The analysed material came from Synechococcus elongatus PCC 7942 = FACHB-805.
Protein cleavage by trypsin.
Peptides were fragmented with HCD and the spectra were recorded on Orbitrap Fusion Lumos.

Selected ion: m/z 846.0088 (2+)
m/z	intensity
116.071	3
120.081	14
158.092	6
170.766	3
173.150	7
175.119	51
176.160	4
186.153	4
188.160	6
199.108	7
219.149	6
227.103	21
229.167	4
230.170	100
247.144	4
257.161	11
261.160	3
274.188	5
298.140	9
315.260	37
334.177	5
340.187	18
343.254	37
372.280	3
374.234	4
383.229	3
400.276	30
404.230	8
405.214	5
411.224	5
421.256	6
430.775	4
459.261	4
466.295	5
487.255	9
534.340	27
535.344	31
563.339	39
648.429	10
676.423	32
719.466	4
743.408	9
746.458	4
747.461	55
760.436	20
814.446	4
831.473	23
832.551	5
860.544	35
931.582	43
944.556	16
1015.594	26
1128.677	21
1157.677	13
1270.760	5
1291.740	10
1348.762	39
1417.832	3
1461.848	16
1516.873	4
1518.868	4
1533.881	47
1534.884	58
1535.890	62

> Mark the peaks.
120.081: Imm-F
158.092: y1-NH3
175.119: y1
199.108: int(PE-CO)
219.149: int(FV-CO)
227.103: int(PE)
230.170: intact tag
247.144: int(FV)
257.161: y2-NH3
261.160: int(LF)
274.188: y2
298.140: int(APE)
315.260: a1
334.177: int(GYL)
340.187: int(PEL)
343.254: b1
372.280: a2
400.276: b2
404.230: y3-NH3
405.214: int(GYLA)
411.224: int(IAPE)
421.256: y3
487.255: int(PELF)
534.340: y4
535.344: a3
563.339: b3
648.429: a4
676.423: b4
719.466: a5
743.408: y6-NH3
747.461: b5
760.436: y6
814.446: y7-NH3
831.473: y7
832.551: a6
860.544: b6
931.582: b7
944.556: y8
1015.594: y9
1128.677: y10
1157.677: b9
1270.760: b10
1291.740: y11
1348.762: y12
1417.832: b11

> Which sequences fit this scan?
[+229.1629]-LGYLAIAPELFVR
Conf.: 99%
Other contenders: none found

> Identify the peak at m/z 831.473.
m/z 831.473 = y7; the last 7 residues (APELFVR), charge 1+.